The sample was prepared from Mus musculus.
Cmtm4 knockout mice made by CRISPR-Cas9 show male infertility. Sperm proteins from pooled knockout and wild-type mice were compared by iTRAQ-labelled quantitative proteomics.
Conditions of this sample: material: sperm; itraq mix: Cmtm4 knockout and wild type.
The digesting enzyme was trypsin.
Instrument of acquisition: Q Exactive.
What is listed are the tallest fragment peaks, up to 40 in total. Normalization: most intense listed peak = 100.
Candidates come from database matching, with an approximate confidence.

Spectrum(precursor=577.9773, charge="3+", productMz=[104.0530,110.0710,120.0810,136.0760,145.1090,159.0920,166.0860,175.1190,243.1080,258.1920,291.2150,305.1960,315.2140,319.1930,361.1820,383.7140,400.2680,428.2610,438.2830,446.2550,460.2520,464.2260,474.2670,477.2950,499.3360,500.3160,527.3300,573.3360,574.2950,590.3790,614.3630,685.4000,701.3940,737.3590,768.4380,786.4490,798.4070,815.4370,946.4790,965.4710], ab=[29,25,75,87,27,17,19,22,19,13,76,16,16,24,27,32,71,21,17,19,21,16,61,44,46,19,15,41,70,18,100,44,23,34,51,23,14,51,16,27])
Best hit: [+144.1021]-LAAVDATMNQVLAS[+27.9949]R
Confidence: 0.90
Mods: an iTRAQ 4-plex tag on the N-terminus and formylation on S14
Molecular formula: C70[13C]3H126N21[15N]O24S
Intensity explained: 49%
Backbone bonds with an ion: 12 of 14
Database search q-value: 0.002
Precursor neutral mass: 1730.910 Da
Order taken from the database: A13-S14
Fragment assignments:
175.1190 y1
361.1820 y3
474.2670 y4
573.3360 y5
701.3940 y6
815.4370 y7
946.4790 y8
258.1920 b1
400.2680 b3
499.3360 b4
614.3630 b5
685.4000 b6
786.4490 b7
798.4070 y7-NH3
768.4380 b7-H2O
243.1080 int. NQ
104.0530 immonium M
145.1090 intact tag